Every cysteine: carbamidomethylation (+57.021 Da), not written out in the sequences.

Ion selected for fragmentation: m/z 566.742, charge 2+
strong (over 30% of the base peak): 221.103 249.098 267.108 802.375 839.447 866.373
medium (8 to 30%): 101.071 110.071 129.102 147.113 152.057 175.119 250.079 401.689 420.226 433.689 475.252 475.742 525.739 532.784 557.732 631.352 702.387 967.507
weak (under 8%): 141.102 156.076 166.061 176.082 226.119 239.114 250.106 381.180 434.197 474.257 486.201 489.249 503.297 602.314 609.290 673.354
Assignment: EHPCVESM(+15.99)K
Reliability: very high, 98%
Not ruled out: none
Chemical formula: C45H73N13O17S2 | Monoisotopic mass: 1131.4689 Da | Organism: Homo sapiens | Precursor neutral mass: 1131.469 Da
Explained peaks: 147.113: y1; 381.180: y3; 609.290: y5; 866.373: y7; 433.689: y7^2; 267.108: b2; 129.102: y1-H2O; 802.375: y7-CH4SO; 401.689: y7-CH4SO^2; 249.098: b2-H2O; 239.114: a2; 557.732: precursor-H2O^2; 486.201: internal-PCVE; 110.071: immonium H

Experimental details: Sample: Homo sapiens. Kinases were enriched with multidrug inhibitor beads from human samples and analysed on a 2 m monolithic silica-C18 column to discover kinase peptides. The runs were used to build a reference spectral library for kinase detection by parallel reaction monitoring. Sample details: extract: multidrug inhibitor bead kinase enrichment; method: 2 m monolithic silica-C18 column, Q Exactive. Digestion of the proteins employed trypsin. Fragmentation used: HCD.